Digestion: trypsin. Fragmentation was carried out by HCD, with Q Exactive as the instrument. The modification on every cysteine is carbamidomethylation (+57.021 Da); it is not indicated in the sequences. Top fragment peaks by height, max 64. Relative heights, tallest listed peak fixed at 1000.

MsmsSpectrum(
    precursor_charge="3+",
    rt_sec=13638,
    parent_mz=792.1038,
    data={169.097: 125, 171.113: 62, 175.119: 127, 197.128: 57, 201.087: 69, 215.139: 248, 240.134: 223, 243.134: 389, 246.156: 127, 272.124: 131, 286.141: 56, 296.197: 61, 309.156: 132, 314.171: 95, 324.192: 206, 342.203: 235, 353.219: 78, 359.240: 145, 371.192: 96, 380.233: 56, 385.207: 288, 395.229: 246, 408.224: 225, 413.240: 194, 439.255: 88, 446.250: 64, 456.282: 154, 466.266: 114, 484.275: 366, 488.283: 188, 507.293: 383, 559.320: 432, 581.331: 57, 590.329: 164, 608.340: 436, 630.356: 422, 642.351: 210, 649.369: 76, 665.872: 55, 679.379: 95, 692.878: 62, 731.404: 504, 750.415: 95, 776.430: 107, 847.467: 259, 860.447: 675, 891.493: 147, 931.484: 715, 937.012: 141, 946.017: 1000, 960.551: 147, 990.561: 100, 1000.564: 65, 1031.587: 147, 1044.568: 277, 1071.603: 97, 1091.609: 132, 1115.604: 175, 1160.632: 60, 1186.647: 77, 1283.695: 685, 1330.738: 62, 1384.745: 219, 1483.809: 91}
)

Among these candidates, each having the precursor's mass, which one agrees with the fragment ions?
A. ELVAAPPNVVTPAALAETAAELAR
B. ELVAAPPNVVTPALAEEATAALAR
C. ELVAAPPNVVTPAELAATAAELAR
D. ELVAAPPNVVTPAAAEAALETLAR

ELVAAPPNVVTPAALAETAAELAR, choice A. Matched b and y ion counts: 27 for A, 20 for B, 23 for C and 21 for D.

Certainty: 0.99
Matched peaks: y19^2+ (946.02), y9 (931.48), y13 (1283.70), y8 (860.45), y7 (731.40), internal-PPNVVT (608.34), y5 (559.32), y6 (630.36), b2 (243.13), internal-PPNVV (507.29), b5 (484.28), internal-ALAE (385.21), y10 (1044.57), a2 (215.14), b4-H2O (395.23), b3 (342.20), internal-PPNV (408.22), internal-AAP (240.13), y14 (1384.75), y13^2+ (642.35), b3-H2O (324.19), b4 (413.24), y4 (488.28), y11 (1115.60), a5 (456.28), b9 (891.49), y3 (359.24), y19-H2O^2+ (937.01), b11 (1091.61), internal-PPN (309.16), internal-AAE (272.12), y2 (246.16), y1 (175.12), internal-AP (169.10), b5-H2O (466.27), b10 (990.56), internal-LAE (314.17), y15 (1483.81), internal-PAAL (353.22), y12 (1186.65), internal-AE (201.09), b14 (1330.74), y14^2+ (692.88), internal-VA (171.11), b6 (581.33)